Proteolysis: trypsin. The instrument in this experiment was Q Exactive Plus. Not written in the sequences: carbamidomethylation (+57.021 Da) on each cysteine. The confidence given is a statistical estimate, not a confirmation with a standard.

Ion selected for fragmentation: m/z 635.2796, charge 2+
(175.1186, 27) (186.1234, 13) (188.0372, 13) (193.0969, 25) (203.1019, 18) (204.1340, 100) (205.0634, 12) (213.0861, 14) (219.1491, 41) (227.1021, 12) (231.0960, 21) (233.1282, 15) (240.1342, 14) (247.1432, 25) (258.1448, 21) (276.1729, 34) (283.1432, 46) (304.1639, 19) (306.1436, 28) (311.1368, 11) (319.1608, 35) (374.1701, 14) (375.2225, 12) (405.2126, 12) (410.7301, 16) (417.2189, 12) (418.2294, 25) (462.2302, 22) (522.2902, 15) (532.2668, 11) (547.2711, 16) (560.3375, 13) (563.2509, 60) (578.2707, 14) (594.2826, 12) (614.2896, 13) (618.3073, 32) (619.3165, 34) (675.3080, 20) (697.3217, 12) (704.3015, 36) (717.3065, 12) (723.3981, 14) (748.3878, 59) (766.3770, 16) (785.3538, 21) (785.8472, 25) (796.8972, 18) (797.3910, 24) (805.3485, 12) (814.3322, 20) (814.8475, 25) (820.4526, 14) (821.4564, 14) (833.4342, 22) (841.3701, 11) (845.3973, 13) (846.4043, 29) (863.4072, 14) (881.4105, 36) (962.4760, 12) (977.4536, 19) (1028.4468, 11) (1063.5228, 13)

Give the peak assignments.
y1 +R 175.1186
y5 619.3165
y6 +F 766.3770
y7 +D 881.4105
y8 +M[Oxidation] 1028.4468
y9^2 +P 563.2509
y7-H2O 863.4072

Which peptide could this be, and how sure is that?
{"SGPM[Oxidation]DFTQTNR": "near certain, 99%"}
Probably mixed in: FYKEETKNDPEFVEK, 3+, precursor 634.98. Ions: b2 311.1368, y3 375.2225, y4 522.2902, b5 697.3217, y6 748.3878, y8 977.4536